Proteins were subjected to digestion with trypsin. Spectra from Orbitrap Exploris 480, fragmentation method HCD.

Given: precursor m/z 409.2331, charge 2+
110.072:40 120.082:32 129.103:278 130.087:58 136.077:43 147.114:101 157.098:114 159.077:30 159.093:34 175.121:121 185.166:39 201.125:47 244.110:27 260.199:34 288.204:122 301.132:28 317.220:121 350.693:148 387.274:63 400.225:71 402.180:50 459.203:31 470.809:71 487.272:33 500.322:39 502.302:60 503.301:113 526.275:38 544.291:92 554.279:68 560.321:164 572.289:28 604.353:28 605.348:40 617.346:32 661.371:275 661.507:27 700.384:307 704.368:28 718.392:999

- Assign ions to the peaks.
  {"y1": 147.114, "y2": 260.199, "y3": 317.220, "y4": 503.301, "y5": 560.321, "y6": 661.371, "y7": 718.392, "b2": 157.098, "y1-NH3": 130.087, "y7-H2O": 700.384, "y7-H2O²⁺": 350.693, "a2": 129.103, "p-H2O²⁺": 400.225, "int(GT)": 159.077, "int(GW)": 244.110, "int(GWG)": 301.132, "int(GTGW)": 402.180, "imm. W": 159.093}

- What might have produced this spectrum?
  - VGTGWGIK	99%

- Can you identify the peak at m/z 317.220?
  m/z 317.220 is labelled y3, which refers to the last 3 residues (GIK), charge 1+.

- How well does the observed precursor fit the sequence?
  The deviation from the calculated m/z of 409.2320 is +2.8 ppm.

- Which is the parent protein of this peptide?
  Sporulation protein YqfD (DEACI_1273, A0A8S0Y4Z4), residues 272 to 279.

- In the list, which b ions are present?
  b2.